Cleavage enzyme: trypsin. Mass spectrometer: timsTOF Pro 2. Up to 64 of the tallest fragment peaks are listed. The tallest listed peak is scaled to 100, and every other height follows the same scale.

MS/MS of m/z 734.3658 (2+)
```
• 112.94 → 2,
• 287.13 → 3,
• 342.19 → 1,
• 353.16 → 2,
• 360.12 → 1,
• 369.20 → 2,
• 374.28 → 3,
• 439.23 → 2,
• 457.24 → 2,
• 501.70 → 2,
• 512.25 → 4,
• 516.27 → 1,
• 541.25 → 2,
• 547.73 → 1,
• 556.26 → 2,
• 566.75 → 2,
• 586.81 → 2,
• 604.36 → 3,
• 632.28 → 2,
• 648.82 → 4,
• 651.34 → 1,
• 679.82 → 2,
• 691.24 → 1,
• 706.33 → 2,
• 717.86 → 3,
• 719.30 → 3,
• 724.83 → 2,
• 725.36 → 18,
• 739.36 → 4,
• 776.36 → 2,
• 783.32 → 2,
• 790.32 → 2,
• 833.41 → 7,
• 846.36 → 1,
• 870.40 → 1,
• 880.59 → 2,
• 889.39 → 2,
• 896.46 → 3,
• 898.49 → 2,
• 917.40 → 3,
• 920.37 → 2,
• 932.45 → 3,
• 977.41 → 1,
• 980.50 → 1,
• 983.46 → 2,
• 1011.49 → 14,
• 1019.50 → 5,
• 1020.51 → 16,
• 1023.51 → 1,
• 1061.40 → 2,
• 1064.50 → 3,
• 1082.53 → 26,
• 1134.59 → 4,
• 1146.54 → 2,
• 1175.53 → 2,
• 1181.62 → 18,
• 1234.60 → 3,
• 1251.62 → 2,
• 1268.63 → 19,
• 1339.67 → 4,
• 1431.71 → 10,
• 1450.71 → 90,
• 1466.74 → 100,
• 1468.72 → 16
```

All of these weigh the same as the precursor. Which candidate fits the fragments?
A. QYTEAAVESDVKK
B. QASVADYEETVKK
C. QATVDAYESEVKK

The peptide is QASVADYEETVKK (B).

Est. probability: 0.99
Interpreted peaks:
287.13,b3
374.28,y3
439.23,b5-18
457.24,b5
604.36,y5
725.36,parent-18^2
846.36,b8-18
896.46,y7
1011.49,y8
1064.50,y9-18
1082.53,y9
1175.53,b11-18
1181.62,y10
1251.62,y11-17
1268.63,y11
1339.67,y12